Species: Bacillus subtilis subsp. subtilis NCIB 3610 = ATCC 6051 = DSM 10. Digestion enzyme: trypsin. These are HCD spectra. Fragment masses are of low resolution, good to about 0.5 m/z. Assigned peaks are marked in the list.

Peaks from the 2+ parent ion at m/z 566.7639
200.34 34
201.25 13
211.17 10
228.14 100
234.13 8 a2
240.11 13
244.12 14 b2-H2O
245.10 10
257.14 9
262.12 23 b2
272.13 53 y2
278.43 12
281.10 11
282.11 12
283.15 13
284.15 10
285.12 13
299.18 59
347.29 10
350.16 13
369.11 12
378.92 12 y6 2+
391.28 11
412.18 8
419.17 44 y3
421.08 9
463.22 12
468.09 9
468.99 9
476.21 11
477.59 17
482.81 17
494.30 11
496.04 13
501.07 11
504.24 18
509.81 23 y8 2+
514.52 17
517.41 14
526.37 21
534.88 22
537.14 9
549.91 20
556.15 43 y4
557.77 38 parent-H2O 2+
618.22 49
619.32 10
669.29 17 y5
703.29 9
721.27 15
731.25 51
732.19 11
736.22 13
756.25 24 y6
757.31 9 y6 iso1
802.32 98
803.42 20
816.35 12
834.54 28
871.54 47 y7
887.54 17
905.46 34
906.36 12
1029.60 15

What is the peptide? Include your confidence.
NM[Oxidation]DSLHFPR
Est. probability: 99%

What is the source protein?
SPbeta prophage-derived uncharacterized N-acetyltransferase YokL (yokL, O31995), residues 34 to 42.

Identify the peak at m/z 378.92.
The signal at m/z 378.92 is annotated y6 2+: the last 6 residues (SLHFPR), charge 2+.

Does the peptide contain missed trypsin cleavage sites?
None were missed.

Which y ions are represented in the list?
y2, y3, y4, y5, y6, y7 and y8.